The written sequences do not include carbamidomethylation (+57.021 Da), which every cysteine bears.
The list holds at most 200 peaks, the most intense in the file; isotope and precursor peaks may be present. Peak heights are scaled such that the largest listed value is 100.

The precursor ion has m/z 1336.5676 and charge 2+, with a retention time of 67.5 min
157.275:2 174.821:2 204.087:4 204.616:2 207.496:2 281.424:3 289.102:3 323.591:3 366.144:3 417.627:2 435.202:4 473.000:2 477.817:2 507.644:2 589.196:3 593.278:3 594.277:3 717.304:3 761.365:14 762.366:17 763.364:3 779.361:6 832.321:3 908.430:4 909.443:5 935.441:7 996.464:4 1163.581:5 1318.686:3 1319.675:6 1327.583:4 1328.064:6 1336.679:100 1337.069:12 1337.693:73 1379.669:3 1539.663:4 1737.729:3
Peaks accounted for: 435.202 y3; 589.196 b5; 717.304 b6; 779.361 y6; 832.321 b7; 935.441 y8; 1163.581 y10; 1327.583 parent-H2O++; 1328.064 parent-NH3++; 1539.663 y13; 1737.729 b15
ID: SPECDKDTSICTDLDGVALCQCK [strong]
PTMs: only the fixed ones
Molecular formula: C105H174N30O43S4
Calculated monoisotopic mass: 2671.1234 Da
Mass error: -1.0 ppm
Protein's organism: Homo sapiens
Observed mass: 2671.121 Da
Order taken from the database: S1-D5, T8-I10, C11-D13, L14-D15, G16-V17, A18-C20, Q21-K23

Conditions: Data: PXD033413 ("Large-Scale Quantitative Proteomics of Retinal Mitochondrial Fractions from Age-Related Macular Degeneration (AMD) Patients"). The sample was sourced from Homo sapiens. Recorded for this sample: material: retinal pigment epithelium, organelle-enriched fraction; clinical group: early AMD (Minnesota Grading System stage 2). Digest: trypsin. The peptides were measured on Orbitrap Fusion Lumos.